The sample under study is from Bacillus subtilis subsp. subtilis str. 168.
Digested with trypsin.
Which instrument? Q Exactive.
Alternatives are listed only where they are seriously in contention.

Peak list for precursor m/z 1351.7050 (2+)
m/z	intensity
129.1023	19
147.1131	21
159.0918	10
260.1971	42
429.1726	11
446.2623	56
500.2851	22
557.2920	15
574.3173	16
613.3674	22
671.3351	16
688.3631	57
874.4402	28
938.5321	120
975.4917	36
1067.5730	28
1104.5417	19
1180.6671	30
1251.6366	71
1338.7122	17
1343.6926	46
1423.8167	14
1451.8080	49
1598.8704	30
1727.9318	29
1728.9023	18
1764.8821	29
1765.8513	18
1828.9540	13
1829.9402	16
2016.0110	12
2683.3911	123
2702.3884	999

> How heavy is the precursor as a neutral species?
2701.395 Da; that is (m/z − 1.00728) times 2.

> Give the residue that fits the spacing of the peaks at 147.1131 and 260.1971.
Delta = 113.0840; match: leucine or isoleucine (L/I) (residue mass 113.0841).

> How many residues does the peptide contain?
The peptide has 23 residues.

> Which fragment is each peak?
y1-H2O = 129.1023 | y1 = 147.1131 | immonium W = 159.0918 | y2 = 260.1971 | int(NQGE) = 429.1726 | y4 = 446.2623 | b4 = 500.2851 | y5-NH3 = 557.2920 | y5 = 574.3173 | b5 = 613.3674 | y6-NH3 = 671.3351 | y6 = 688.3631 | y7 = 874.4402 | b8 = 938.5321 | y8 = 975.4917 | b9 = 1067.5730 | y9 = 1104.5417 | b10 = 1180.6671 | b12 = 1338.7122 | a13 = 1423.8167 | b13 = 1451.8080 | b14 = 1598.8704 | b15 = 1727.9318 | y15 = 1764.8821 | b16 = 1828.9540

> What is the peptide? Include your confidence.
ETLRLPLDEIASIFETWNQGELK, probability 0.99

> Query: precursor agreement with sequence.
Calc. m/z 1351.7054, error -0.3 ppm.

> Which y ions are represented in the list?
y1, y2, y4, y5, y6, y7, y8, y9 and y15.